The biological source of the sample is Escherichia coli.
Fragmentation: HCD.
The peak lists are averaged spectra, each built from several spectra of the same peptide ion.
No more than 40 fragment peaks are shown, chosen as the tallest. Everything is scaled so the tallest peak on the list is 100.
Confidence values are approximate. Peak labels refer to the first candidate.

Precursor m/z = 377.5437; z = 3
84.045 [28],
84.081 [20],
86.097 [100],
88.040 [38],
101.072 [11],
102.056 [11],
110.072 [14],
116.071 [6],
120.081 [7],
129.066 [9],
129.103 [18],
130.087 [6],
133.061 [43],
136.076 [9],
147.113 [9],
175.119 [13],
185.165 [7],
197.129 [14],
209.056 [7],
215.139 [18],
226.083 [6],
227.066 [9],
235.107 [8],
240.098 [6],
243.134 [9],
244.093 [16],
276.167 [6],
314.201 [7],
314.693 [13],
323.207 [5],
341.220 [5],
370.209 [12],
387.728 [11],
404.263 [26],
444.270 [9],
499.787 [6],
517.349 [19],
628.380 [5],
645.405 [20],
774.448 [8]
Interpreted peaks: 84.045 is imm(E-H2O) | 84.081 is imm(K-NH3) | 86.097 is imm(L/I) | 88.040 is a1+ | 101.072 is imm(Q) | 102.056 is imm(E) | 129.103 is y1-H2O+ | 130.087 is y1-NH3+ | 147.113 is y1+ | 197.129 is IT-H2O internal | 215.139 is IT internal | 226.083 is b2-H2O+ | 227.066 is b2-NH3+ | 243.134 is LE internal | 244.093 is b2+ | 314.201 is y5-H2O++ | 314.693 is y5-NH3++ | 323.207 is y5++ | 387.728 is y6++ | 404.263 is y3+ | 444.270 is y7++ | 499.787 is y8-NH3++ | 517.349 is y4+ | 628.380 is y5-NH3+ | 645.405 is y5+ | 774.448 is y6+
Call: DQLEQITRK [99%]
Formula: C47H83N15O17; Explained intensity: 74%; Bonds covered: 6 of 8; Protein: Transcriptional repressor MprA (mprA, P0ACR9); Location: 149-157; Species: Escherichia coli